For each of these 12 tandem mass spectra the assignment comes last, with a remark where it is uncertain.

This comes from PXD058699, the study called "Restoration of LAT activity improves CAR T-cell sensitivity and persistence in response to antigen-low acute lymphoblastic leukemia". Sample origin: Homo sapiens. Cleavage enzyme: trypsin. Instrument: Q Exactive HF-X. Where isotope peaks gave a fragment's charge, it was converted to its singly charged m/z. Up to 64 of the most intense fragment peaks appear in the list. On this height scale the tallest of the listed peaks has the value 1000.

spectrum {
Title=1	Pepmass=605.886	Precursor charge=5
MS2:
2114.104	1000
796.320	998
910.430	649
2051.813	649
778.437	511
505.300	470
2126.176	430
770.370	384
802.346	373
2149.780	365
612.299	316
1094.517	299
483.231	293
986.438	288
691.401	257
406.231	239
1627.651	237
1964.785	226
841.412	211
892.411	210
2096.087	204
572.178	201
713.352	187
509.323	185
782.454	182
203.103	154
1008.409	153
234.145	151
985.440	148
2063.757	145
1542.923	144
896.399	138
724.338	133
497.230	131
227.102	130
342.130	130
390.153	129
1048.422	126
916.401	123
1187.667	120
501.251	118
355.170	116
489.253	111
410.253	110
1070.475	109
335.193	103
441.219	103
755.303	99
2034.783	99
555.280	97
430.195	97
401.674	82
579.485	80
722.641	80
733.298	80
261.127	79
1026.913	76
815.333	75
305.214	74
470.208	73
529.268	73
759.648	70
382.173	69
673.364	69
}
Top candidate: ESRQES[+79.9663]DPEDDDVKKPALQSSVVATSK, fair, 65%; alternatively ES[+79.9663]RQESDPEDDDVKKPALQSSVVATSK, speculative, 25%
Fragment assignments for the leading candidate: y2 (234.145), y3 (335.193), internal DPE (342.130), b3-H2O (355.170), y4 (406.231), b4-H2O (483.231), y5 (505.300), y7 (691.401), y8 (778.437), y12 (1187.667), y15 (1542.923), y20-H2O (2096.087), y20 (2114.104)

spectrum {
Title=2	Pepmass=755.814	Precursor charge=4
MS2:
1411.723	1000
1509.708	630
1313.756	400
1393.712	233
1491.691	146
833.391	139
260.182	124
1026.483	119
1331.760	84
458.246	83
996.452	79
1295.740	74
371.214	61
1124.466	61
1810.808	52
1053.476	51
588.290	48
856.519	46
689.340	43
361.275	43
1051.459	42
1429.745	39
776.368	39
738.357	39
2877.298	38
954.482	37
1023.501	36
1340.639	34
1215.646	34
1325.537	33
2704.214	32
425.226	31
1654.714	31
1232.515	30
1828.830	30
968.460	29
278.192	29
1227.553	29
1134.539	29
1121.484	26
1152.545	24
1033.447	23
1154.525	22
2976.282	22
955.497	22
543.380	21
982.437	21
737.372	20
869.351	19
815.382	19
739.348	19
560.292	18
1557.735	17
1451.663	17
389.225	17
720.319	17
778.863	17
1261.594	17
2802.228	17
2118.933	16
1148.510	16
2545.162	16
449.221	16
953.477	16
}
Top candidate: RGPNYTSGYGTNSELSNPS[+79.9663]ETES[+79.9663]ERK, speculative, 30%; alternatively RGPNYTSGYGTNSELSNPSET[+79.9663]ES[+79.9663]ERK, speculative, 15%; alternatively RGPNYTSGYGTNSELS[+79.9663]NPSETES[+79.9663]ERK, speculative, 15%; alternatively RGPNYTSGYGTNSELSNPS[+79.9663]ET[+79.9663]ESERK, speculative, 10%
Fragment assignments for the leading candidate: b4 (425.226), a5 (560.292), b5 (588.290), b6 (689.340), b7 (776.368), b8-H2O (815.382), b8 (833.391), a9 (968.460), b9 (996.452), b10 (1053.476), y9-H3PO4 (1124.466), b11 (1154.525), y11-H3PO4 (1325.537)

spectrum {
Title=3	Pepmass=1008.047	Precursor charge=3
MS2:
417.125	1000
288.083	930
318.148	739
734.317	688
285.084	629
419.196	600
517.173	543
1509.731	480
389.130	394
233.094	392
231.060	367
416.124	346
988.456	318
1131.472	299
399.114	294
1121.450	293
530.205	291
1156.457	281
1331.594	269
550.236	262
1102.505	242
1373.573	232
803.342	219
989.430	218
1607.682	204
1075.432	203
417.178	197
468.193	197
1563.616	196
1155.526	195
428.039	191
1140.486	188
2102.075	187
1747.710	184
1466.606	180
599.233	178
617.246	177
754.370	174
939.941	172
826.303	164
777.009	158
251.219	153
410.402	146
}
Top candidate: DDGELGGNFLHSFQNDNYS[+79.9663]PSMTMS[+79.9663]V, tentative, 45%; alternatively DDGELGGNFLHSFQNDNY[+79.9663]SPSMTMS[+79.9663]V, speculative, 35%; alternatively DDGELGGNFLHS[+79.9663]FQNDNYSPSMTMS[+79.9663]V, speculative, 10%
Fragment assignments for the leading candidate: b2 (231.060), internal MT (233.094), y2 (285.084), b3 (288.083), y3-H3PO4 (318.148), a4 (389.130), b4-H2O (399.114), y3 (416.124), b4 (417.125), internal PSMT (417.178), y4-H3PO4 (419.196), y4 (517.173), b5 (530.205), y5-H3PO4 (550.236), y7-H3PO4 (734.317)

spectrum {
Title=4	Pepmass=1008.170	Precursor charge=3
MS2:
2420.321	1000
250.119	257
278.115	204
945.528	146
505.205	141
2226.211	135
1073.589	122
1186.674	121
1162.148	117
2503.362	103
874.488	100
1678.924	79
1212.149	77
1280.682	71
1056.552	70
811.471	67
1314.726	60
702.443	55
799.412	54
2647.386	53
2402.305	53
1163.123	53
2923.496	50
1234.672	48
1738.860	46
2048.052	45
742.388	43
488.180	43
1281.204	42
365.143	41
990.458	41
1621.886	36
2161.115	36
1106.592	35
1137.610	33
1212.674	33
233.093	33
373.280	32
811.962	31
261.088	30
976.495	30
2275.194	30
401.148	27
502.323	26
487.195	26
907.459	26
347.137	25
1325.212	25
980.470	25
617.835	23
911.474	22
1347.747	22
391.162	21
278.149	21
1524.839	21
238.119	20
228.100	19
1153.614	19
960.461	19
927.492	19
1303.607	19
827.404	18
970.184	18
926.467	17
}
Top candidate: NYSGT[+79.9663]PPPALHEGPPLQLQAGDTVELLK, good, 95%; alternatively NYS[+79.9663]GTPPPALHEGPPLQLQAGDTVELLK, speculative, 5%
Elemental formula: C132H209N34O45P
Fragment assignments for the leading candidate: a2 (250.119), b2-NH3 (261.088), b2 (278.115), b3-H2O (347.137), b3 (365.143), y3 (373.280), y4 (502.323), b5-H3PO4 (505.205), y6 (702.443), y15²⁺ (811.471), y8 (874.488), b18-H3PO4²⁺ (926.467), y9 (945.528), b10-H3PO4 (980.470), y10-NH3 (1056.552), y10 (1073.589), y22-NH3²⁺ (1153.614), y22²⁺ (1162.148), y11 (1186.674), y25-H3PO4²⁺ (1280.682), b13-H3PO4 (1303.607), y12 (1314.726), y14 (1524.839), y15 (1621.886), y16 (1678.924), b17-H3PO4 (1738.860), y21 (2226.211), y23-H2O (2402.305), y23 (2420.321), y24-H3PO4 (2503.362), y26-H3PO4 (2647.386)

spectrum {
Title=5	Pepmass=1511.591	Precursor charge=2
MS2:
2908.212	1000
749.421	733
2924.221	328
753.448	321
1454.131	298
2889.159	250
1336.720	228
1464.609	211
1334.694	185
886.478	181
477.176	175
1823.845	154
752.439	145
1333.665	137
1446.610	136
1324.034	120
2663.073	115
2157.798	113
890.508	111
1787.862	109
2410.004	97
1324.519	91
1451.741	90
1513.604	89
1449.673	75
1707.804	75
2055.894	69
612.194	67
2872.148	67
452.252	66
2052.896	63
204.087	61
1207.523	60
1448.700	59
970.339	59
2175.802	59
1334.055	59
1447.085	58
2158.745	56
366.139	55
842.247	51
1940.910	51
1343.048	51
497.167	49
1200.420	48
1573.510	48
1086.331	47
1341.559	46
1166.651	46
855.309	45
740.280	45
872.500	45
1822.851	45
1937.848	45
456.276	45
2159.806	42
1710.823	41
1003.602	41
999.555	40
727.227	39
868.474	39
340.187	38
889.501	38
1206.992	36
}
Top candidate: S[+79.9663]GVSSDNEDDDDEEDGNYLHPSLFASK, fair, 75%; alternatively SGVS[+79.9663]SDNEDDDDEEDGNYLHPSLFASK, speculative, 5%; alternatively SGVSS[+79.9663]DNEDDDDEEDGNYLHPSLFASK, speculative, 5%
Fragment assignments for the leading candidate: y4 (452.252), b7 (727.227), y7 (749.421), y8-H2O (868.474), y8 (886.478), y9 (999.555), b10 (1086.331), y12 (1333.665), y24-NH3²⁺ (1341.559), y13 (1448.700), b20-H3PO4 (2175.802), y21 (2410.004)

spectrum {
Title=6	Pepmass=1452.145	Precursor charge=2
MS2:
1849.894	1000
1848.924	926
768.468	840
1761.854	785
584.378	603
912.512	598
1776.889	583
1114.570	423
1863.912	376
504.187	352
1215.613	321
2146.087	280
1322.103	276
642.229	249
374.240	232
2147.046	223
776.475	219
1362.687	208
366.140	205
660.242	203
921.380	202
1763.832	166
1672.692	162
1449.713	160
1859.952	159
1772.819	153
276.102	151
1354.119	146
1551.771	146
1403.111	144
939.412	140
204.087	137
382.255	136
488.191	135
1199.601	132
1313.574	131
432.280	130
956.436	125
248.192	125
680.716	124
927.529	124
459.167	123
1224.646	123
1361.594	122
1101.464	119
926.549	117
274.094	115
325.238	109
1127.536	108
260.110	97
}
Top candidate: M[+15.9949]QNNSS[+79.9663]PSISPNTSFTSDGSPSPLGGIK, fair, 70%; alternatively M[+15.9949]QNNS[+79.9663]SPSISPNTSFTSDGSPSPLGGIK, speculative, 15%
Fragment assignments for the leading candidate: b2 (276.102), y4 (374.240), b4 (504.187), y6 (584.378), b6-H3PO4 (660.242), y8 (768.468), y10 (912.512), y12 (1114.570), y13 (1215.613), y14 (1362.687), y15 (1449.713), y18 (1761.854), y19 (1848.924), y22 (2146.087)

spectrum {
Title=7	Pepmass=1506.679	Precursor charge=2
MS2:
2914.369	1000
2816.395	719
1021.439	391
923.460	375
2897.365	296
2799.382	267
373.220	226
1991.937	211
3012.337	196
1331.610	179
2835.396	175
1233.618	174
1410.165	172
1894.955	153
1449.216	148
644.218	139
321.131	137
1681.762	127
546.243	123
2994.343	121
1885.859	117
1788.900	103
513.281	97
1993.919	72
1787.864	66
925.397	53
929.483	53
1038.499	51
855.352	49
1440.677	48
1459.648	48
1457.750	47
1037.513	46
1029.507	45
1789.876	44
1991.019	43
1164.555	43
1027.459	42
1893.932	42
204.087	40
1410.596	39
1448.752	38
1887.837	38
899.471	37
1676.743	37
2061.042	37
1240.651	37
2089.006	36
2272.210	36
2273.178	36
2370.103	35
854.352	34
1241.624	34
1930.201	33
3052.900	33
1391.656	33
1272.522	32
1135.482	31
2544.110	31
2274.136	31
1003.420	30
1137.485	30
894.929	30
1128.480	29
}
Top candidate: HGGS[+79.9663]PQPLATTPLSQEPVNPPSEAS[+79.9663]PTR, good, 90%
Elemental formula: C122H196N36O49P2
Fragment assignments: b4-H3PO4 (321.131), y3 (373.220), y5-H3PO4 (513.281), b6-H3PO4 (546.243), b6 (644.218), b8 (854.352), y16²⁺ (894.929), y9-H3PO4 (923.460), b9 (925.397), y9-H2O (1003.420), y9 (1021.439), b11-H3PO4 (1029.507), y10-H3PO4 (1037.513), y10 (1135.482), y12-H3PO4 (1233.618), y12 (1331.610), b27-H2O²⁺ (1410.596), b16 (1681.762), y17-H3PO4 (1787.864), y17 (1885.859), b19-H3PO4 (1893.932), b20-H3PO4 (1991.019), b19 (1991.937), y20-H3PO4 (2061.042), b20 (2089.006)

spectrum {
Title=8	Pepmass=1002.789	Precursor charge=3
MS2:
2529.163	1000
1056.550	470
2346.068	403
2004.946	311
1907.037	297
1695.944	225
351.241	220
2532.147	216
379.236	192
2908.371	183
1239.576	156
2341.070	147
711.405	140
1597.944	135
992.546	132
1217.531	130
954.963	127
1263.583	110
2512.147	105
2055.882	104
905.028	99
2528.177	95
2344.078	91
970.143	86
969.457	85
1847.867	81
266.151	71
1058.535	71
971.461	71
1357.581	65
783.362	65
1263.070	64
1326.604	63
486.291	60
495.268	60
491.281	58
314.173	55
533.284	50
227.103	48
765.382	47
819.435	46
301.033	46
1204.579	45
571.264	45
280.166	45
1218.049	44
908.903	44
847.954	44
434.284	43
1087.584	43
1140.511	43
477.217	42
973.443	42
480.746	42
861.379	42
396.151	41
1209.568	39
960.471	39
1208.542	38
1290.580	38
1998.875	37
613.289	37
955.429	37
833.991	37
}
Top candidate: KEEPEPETEAVSSS[+79.9663]QEIPTM[+15.9949]PQPIEK, tentative, 50%; alternatively KEEPEPETEAVSS[+79.9663]SQEIPTM[+15.9949]PQPIEK, speculative, 35%
Fragment assignments for the leading candidate: y4 (486.291), b5 (613.289), y6 (711.405), y17²⁺ (969.457), precursor-H3PO4³⁺ (970.143), y9-CH4SO (992.546), y9 (1056.550), b10 (1140.511), b11 (1239.576), b12 (1326.604), b24-NH3²⁺ (1357.581)

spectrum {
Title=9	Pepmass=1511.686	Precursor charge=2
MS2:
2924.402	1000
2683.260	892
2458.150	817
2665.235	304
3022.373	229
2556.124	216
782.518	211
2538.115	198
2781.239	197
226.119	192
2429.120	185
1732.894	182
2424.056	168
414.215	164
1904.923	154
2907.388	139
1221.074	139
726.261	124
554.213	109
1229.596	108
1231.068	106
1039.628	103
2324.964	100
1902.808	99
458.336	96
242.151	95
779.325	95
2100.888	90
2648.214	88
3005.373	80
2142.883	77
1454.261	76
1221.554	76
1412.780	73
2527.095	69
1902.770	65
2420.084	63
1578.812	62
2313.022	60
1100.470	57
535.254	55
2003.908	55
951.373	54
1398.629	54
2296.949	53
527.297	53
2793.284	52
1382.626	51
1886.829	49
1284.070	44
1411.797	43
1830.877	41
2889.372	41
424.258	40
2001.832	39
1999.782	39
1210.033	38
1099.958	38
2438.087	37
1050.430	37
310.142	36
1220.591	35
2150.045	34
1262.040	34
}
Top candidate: IQPQPPDEDGDHS[+79.9663]DKEDEQPQVVVLK, good, 90%
Elemental formula: C125H197N34O51P
Fragment assignments: internal QP (226.119), b2 (242.151), internal PPD (310.142), internal PQVV (424.258), y4 (458.336), internal PQPPD (535.254), internal PPDED (554.213), y7 (782.518), y9 (1039.628), y12 (1411.797), y15-H3PO4 (1732.894), y15 (1830.877), b19-H3PO4 (2142.883), y22-H3PO4 (2458.150), y22-H2O (2538.115), y22 (2556.124), b24-H3PO4 (2665.235), y24-H3PO4 (2683.260), y24 (2781.239), precursor (3022.373)

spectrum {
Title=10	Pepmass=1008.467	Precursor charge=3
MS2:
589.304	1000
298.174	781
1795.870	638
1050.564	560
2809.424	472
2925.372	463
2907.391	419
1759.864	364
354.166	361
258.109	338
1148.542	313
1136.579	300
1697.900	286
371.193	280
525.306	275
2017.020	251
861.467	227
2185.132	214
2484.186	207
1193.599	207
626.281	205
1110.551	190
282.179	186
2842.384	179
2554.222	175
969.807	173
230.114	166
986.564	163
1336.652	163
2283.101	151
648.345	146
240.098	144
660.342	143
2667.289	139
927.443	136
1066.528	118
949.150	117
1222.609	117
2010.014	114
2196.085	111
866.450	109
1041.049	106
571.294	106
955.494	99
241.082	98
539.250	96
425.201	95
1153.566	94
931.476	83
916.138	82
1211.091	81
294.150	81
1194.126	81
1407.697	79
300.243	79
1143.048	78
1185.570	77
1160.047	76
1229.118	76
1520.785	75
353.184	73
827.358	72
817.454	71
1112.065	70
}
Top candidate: QELANSSDATLPDRPLS[+79.9663]PPLT[+79.9663]APPTM[+15.9949]K, firm, 98%
Elemental formula: C123H205N33O49P2S
Fragment assignments: a2 (230.114), b2-H2O (240.098), b2-NH3 (241.082), b2 (258.109), y2 (294.150), b3-H2O (353.184), b3-NH3 (354.166), b3 (371.193), b4-NH3 (425.201), y5-CH4SO (525.306), b5-NH3 (539.250), y5-H2O (571.294), y5 (589.304), b6-NH3 (626.281), y6 (660.342), b8-H2O (827.358), y10-H3PO4 (1050.564), y10 (1148.542), y22-H3PO4²⁺ (1185.570), y16-H3PO4 (1795.870), y18-H3PO4 (2010.014), y20-H3PO4 (2196.085), y21-H3PO4 (2283.101), y23-H3PO4 (2484.186)

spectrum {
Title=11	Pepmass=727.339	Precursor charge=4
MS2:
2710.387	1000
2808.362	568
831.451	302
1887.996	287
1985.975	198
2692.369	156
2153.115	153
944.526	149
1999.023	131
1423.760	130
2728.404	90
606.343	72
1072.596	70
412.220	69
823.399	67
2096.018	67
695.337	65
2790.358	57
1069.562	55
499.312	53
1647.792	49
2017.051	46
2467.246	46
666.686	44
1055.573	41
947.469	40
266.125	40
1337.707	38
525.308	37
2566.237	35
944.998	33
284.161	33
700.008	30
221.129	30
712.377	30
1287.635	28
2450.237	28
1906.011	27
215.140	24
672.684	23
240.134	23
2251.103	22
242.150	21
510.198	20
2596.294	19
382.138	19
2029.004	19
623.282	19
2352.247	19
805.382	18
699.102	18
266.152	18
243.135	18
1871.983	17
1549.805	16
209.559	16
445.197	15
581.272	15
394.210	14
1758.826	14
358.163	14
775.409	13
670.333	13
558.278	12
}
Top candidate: LEDSLHQPLQGS[+79.9663]PTRPAS[+79.9663]AFDRPAR, tentative, 60%; alternatively LEDSLHQPLQGS[+79.9663]PT[+79.9663]RPASAFDRPAR, speculative, 30%
Fragment assignments for the leading candidate: a2 (215.140), b2 (243.135), b3 (358.163), b4 (445.197), y4 (499.312), b5 (558.278), b6 (695.337), y13-H3PO4²⁺ (712.377), b7-H2O (805.382), b7 (823.399), y10-H3PO4 (1069.562), b12-H3PO4 (1287.635), y13-H3PO4 (1423.760), y15-H3PO4 (1647.792), y18-H3PO4 (1985.975), y20-H3PO4 (2251.103), y23-H3PO4 (2566.237)

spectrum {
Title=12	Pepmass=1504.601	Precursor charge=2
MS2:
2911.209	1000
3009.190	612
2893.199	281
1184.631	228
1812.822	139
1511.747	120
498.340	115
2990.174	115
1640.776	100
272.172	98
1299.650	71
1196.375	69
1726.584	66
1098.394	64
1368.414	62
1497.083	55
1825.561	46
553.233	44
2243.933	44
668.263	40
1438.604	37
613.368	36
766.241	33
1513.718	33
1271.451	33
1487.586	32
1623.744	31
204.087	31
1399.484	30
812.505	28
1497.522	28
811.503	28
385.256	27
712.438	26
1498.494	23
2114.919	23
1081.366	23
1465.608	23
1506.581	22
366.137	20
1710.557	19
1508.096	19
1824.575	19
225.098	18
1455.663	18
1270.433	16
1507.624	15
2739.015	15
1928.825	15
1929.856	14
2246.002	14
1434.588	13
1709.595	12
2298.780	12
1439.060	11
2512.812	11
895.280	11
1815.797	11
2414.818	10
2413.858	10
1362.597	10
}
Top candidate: HSTS[+79.9663]GTDEGEDGDEPDDGSNDVVDLLPR, tentative, 40%; alternatively HST[+79.9663]SGTDEGEDGDEPDDGSNDVVDLLPR, speculative, 25%; alternatively HSTSGT[+79.9663]DEGEDGDEPDDGSNDVVDLLPR, speculative, 25%
Fragment assignments for the leading candidate: b2 (225.098), y2 (272.172), y3 (385.256), y4 (498.340), b6-H3PO4 (553.233), y5 (613.368), b7-H3PO4 (668.263), y6 (712.438), b7 (766.241), y7 (811.503), y7 13C (812.505), b8 (895.280), b11-H3PO4 (1098.394), y11 (1184.631), b11 (1196.375), b13-H3PO4 (1270.433), y12 (1299.650), b13 (1368.414), b14-H3PO4 (1399.484), y14 (1511.747), y15-NH3 (1623.744), y15 (1640.776), b17-H3PO4 (1726.584), y17 (1812.822), b17 (1824.575)